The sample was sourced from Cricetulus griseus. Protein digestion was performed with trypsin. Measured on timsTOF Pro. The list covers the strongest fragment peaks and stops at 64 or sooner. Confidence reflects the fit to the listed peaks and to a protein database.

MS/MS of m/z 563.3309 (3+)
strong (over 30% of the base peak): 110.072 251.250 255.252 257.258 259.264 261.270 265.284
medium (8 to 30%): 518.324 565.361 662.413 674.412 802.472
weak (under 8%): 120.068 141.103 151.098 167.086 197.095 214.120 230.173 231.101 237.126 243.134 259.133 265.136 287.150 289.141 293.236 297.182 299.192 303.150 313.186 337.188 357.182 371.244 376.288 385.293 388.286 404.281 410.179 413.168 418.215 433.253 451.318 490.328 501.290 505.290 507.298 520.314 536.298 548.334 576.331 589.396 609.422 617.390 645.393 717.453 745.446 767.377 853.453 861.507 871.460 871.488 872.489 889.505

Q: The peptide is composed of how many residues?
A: It contains 11 residues.

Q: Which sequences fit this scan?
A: [TMTpro]-VNVGAGSHPNK[TMTpro] (very strong)

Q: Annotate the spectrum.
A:
110.072  immonium H
376.288  a1
404.281  b1
451.318  y1
490.328  a2
518.324  b2
536.298  y8++
548.334  y2-NH3
565.361  y2
589.396  a3
617.390  b3
645.393  y3-NH3
662.413  y3
674.412  b4
717.453  a5
745.446  b5
802.472  b6
861.507  a7
871.488  b7-H2O
889.505  b7

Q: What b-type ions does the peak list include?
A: b1, b2, b3, b4, b5, b6 and b7.

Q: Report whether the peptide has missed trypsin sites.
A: The peptide contains none.

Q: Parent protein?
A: Filamin, alpha (Flna, A0A8C2LZW1), residues 761 to 771 (not unique: other genes encoding it, 2).